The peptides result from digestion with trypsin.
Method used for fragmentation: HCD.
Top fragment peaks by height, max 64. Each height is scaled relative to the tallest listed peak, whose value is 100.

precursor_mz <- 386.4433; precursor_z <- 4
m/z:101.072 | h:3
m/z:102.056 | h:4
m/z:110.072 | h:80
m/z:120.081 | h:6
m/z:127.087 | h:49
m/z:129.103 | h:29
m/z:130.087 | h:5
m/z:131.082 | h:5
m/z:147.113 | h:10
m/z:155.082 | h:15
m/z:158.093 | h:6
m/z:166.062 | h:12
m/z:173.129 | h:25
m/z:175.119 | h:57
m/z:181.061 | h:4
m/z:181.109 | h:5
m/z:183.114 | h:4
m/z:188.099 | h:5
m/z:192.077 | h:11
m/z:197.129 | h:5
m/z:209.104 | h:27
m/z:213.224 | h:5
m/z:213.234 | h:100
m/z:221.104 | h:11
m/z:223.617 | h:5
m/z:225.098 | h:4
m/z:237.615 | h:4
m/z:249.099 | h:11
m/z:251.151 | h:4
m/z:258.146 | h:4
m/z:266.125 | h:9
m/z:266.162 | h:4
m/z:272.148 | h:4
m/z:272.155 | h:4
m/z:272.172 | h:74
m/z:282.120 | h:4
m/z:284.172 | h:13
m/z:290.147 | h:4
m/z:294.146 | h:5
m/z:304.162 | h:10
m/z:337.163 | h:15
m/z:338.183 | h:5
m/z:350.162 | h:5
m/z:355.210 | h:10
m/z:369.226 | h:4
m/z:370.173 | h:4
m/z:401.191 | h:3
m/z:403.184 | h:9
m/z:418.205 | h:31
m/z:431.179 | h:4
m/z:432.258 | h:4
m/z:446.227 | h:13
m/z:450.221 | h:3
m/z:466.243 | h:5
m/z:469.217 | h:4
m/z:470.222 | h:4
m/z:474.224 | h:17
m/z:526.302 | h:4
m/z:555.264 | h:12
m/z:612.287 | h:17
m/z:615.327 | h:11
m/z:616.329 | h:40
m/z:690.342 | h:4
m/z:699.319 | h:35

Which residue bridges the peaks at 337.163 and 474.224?
The peaks are 137.061 apart, matching histidine (H) with residue mass 137.059.

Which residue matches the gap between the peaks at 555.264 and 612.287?
Gap 57.023: glycine (G), residue mass 57.021.

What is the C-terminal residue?
R, arginine.

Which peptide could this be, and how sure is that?
AHQHVASLSGHQDR, 99%

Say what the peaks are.
101.072 -> imm Q; 110.072 -> imm H; 158.093 -> y1-NH3+; 175.119 -> y1+; 181.109 -> a2+; 209.104 -> b2+; 237.615 -> b4++; 258.146 -> VAS internal; 282.120 -> SGH internal; 290.147 -> y2+; 337.163 -> b3+; 350.162 -> y6++; 403.184 -> HQH internal; 418.205 -> y3+; 446.227 -> a4+; 450.221 -> y8++; 466.243 -> b9++; 474.224 -> b4+; 555.264 -> y4+; 612.287 -> y5+; 699.319 -> y6+

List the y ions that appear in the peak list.
y1, y2, y3, y4, y5, y6 and y8.

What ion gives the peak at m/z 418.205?
Ion: y3+. m/z: 418.205. Corresponds to the last 3 residues (QDR), charge 1+.

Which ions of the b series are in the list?
b2, b3, b4 and b9.

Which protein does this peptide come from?
Cannabinoid receptor 2 (CNR2, P34972, Homo sapiens), residues 216 to 229.